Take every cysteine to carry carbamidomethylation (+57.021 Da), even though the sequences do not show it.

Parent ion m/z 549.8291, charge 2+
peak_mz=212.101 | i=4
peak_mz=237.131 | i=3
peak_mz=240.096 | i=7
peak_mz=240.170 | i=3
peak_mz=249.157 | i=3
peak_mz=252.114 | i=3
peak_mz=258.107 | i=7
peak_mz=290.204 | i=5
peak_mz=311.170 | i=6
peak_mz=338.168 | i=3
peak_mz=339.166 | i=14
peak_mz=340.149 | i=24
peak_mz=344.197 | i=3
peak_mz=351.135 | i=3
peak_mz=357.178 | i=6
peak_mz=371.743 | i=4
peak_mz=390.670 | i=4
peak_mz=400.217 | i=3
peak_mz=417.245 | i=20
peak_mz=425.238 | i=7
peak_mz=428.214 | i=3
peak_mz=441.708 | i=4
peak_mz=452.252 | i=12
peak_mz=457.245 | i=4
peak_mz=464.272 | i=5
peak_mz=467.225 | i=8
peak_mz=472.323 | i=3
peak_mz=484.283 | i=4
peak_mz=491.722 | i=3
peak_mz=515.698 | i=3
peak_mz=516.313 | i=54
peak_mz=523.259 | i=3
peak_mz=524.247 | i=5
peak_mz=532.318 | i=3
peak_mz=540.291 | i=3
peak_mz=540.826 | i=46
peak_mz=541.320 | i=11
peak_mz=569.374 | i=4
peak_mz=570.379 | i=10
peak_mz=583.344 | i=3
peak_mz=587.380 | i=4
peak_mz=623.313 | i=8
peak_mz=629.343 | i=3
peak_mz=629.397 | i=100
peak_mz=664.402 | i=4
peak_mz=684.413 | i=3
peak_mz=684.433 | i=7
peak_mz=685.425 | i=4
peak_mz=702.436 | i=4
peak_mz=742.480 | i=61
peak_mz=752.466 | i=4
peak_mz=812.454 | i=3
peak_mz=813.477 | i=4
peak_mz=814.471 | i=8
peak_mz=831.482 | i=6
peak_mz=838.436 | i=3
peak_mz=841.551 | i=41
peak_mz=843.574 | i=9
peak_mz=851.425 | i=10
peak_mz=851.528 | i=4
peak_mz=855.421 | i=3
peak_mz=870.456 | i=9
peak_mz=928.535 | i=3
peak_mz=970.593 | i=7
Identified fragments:
- 417.245: y3+ +LER
- 516.313: y4+ +V
- 629.397: y5+ +I
- 742.480: y6+ +I
- 371.743: y6++
- 841.551: y7+ +V
- 970.593: y8+ +E
- 258.107: b2+ +QE
- 357.178: b3+ +V
- 583.344: b5+ +II
- 400.217: y3-NH3+
- 240.096: b2-H2O+
- 339.166: b3-H2O+
- 340.149: b3-NH3+
- 452.252: b4-H2O+
- 664.402: b6-H2O+
- 540.826: parent-H2O++
- 541.320: parent-NH3++
What it could be:
- QEVIIVLER (99%)
Formula: C49H87N13O15
Theoretical neutral mass: 1097.6445 Da
Error: -0.7 ppm
Share of listed intensity explained: 67%
Cleavages seen: 6 of 8
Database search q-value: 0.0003
Protein match: E3 ubiquitin-protein ligase TRIM21 (TRIM21, P19474)
Protein positions: 245-253
Taxon: Homo sapiens
Termini: one end was not made by the enzyme
Order not shown by the fragments: L7-R9

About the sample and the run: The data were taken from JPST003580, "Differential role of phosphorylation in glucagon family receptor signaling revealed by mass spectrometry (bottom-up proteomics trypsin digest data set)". The sample material stems from Homo sapiens. The sample: strain: FreeStyle 293-F; material: cells; treatment: vehicle (DMSO); time: 10 min. Digestion was done with trypsin.